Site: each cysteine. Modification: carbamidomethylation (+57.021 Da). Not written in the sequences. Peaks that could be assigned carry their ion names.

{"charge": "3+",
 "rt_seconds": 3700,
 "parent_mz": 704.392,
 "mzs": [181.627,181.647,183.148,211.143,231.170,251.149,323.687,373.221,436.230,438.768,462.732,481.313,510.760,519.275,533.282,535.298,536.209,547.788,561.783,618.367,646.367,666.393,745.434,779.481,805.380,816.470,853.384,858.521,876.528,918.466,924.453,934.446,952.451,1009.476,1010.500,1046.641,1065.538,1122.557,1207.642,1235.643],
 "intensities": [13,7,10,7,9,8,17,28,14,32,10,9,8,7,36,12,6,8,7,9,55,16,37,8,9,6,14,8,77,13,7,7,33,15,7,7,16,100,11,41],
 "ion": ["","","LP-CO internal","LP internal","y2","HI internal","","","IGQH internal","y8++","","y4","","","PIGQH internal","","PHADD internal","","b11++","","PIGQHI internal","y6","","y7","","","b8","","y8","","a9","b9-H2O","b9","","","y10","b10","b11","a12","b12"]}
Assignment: FGLPHADDVLGLPIGQHIVI
Chance of being right: 0.90
Alternative assignments: none found
Share of listed intensity explained: 71%
Backbone bonds with an ion: 9 of 19
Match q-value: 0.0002
Source protein: NADH-cytochrome b5 reductase 1 (CBR1, P38626)
Species: Saccharomyces cerevisiae
Order not fixed by the main ion series: F1-D8, G15-Q16, H17-I18, V19-I20

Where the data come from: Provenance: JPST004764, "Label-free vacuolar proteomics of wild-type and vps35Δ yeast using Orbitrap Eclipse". Species: Saccharomyces cerevisiae. Recorded for this sample: strain: BY4741; material: isolated vacuoles; genotype: wild type; time: stationary phase. Protease: trypsin. Fragmentation was carried out by HCD, with Orbitrap Eclipse as the instrument.